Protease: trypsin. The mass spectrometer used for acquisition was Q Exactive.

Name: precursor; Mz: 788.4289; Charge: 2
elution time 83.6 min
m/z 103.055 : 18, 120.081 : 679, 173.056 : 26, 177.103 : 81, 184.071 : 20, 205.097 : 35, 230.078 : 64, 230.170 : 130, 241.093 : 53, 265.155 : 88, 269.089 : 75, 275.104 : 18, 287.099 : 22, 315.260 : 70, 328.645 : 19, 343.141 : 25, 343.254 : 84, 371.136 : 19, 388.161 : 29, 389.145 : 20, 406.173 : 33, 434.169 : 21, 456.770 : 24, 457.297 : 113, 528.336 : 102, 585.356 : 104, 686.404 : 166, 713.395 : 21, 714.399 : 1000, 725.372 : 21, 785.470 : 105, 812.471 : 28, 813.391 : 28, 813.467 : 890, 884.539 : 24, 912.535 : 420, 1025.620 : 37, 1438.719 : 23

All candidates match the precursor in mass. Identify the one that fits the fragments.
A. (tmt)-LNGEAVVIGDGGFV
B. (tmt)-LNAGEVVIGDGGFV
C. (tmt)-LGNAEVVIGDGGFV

B
Looking at matched b and y ions, we get 7 for A, 9 for B and 7 for C.

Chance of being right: 0.99
Fragment assignments:
y2: 265.155
b1: 343.254
b2: 457.297
b3: 528.336
b4: 585.356
b5: 714.399
b6: 813.467
b7: 912.535
b8: 1025.620
a1: 315.260
a5: 686.404
a6: 785.470
a7: 884.539
internal-GD: 173.056
internal-GF-28: 177.103
internal-GF: 205.097
internal-GDG: 230.078
internal-GDGG: 287.099
imm(F): 120.081
intact tag: 230.170